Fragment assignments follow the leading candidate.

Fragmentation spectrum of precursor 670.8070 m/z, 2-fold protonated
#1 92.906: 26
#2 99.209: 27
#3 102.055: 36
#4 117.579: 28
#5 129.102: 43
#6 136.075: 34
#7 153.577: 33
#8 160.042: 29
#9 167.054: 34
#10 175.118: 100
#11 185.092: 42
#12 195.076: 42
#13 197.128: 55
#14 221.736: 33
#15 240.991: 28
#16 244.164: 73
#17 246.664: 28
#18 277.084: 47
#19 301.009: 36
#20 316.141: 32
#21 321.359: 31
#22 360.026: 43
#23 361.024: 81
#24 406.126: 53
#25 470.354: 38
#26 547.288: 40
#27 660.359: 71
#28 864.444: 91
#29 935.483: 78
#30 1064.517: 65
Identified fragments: {"imm(E)": 102.06, "y_1": 175.12, "b_2": 277.08, "b_3": 406.13, "y_5": 547.29, "y_6": 660.36, "y_8": 864.44, "y_9": 935.48, "y_10": 1064.52}
Proposed sequence: M[Oxidation]EEAGFITAAER
Probability correct: 99%
Next best: none
Elemental formula: C56H89N15O21S | Monoisotopic mass: 1339.6078 Da | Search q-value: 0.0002 | Protein match: Penicillin-binding protein 1A (mrcA, A0A0K2GID9) | Protein positions: 247-258 | Observed mass: 1339.599 Da | Order not shown by the fragments: M1-E2, G5-F6, T8-E11

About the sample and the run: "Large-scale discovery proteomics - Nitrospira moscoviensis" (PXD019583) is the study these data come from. The sample was taken from Nitrospira moscoviensis. Sample conditions: run type: fraction series; strain: M-1; genome: NZ_CP011801.1; material: cells; medium: NOB mineral salts medium with nitrite; setting: membrane bioreactor, steady state; extract: soluble protein fraction, high pH reversed-phase fractionated; fraction: high pH fraction 2. The digestion used trypsin. The instrument was Q Exactive.